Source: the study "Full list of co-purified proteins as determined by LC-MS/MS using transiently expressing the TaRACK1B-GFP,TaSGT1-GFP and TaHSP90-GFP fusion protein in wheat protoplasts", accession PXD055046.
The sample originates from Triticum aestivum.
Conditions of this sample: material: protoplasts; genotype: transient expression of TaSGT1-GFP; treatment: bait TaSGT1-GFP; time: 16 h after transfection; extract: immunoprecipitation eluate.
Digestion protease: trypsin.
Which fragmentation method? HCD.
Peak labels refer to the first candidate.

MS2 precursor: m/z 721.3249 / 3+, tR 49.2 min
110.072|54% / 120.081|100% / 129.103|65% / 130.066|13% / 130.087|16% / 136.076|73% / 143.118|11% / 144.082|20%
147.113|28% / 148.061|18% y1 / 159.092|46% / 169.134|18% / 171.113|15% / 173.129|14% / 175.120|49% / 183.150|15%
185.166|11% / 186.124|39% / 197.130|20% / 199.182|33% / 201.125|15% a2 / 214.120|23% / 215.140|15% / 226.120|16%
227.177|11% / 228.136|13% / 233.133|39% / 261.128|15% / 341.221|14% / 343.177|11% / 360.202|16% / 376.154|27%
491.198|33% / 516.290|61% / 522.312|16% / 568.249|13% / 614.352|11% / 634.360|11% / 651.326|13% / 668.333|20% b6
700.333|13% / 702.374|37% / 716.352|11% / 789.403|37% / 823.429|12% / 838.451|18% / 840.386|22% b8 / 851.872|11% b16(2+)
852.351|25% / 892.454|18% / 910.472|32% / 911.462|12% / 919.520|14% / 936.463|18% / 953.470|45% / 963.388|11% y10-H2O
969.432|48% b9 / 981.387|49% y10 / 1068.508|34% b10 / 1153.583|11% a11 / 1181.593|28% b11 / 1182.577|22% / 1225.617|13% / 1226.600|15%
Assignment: LDRPADGDEVIPGAEEVAAAE and a potassium ion in place of a proton (+37.956 Da), position not fixed by the fragments
Est. probability: 40%